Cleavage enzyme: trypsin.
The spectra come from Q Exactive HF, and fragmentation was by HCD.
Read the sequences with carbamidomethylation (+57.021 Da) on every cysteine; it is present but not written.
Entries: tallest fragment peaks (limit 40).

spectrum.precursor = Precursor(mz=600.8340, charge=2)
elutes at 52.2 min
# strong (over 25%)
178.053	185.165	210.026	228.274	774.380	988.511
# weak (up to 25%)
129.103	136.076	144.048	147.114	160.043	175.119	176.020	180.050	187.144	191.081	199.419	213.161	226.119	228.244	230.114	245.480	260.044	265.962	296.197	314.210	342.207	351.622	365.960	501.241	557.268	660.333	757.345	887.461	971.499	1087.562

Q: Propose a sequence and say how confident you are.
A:
1) IVTLNQEVER	99%

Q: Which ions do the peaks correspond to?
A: y1 (175.12); a2 (185.17); b2 (213.16); b3-H2O (296.20); b3 (314.21); y5 (660.33); y6-NH3 (757.35); y6 (774.38); y7 (887.46); y8 (988.51)

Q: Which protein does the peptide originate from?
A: Nuclear pore glycoprotein p62 (LOC112456180, A0A6J1Q021, Temnothorax curvispinosus), residues 291 to 300.

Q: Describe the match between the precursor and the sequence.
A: With a calculated m/z of 600.8328, the error comes to +2.0 ppm.

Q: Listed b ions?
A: b2 and b3.